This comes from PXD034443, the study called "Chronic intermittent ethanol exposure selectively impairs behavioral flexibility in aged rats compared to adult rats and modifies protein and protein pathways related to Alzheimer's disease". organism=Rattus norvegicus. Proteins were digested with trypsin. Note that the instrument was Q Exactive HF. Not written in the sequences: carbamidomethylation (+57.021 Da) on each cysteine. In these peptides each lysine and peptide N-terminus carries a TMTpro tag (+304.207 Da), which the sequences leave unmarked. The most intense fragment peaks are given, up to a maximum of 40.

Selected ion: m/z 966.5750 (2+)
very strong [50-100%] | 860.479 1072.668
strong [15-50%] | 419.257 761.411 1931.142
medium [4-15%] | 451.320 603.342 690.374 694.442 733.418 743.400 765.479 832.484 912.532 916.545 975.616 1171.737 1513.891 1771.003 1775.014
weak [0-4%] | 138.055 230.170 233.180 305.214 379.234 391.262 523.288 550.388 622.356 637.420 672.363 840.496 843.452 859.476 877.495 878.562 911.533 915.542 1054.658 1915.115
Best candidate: NPSSAVPPLAGSVK
Assignment confidence: 0.99
PTMs: only the fixed ones; Molecular formula: C74[13C]14H148N18[15N]4O25; Theoretical neutral mass: 1931.1337 Da; Error: +0.9 ppm; Bonds covered: 12 of 13; Order not shown by the fragments: P2-S3
Peak assignments: 305.214 [intact tag], 379.234 [PPLA internal], 391.262 [a1], 419.257 [b1], 451.320 [y1], 523.288 [PPLAGS internal], 550.388 [y2], 603.342 [b3], 637.420 [y3], 672.363 [b4-H2O], 690.374 [b4], 694.442 [y4], 733.418 [a5], 743.400 [b5-H2O], 761.411 [b5], 765.479 [y5], 832.484 [a6], 843.452 [b6-NH3], 860.479 [b6], 878.562 [y6], 975.616 [y7], 1054.658 [y8-H2O], 1072.668 [y8], 1171.737 [y9], 1513.891 [y13]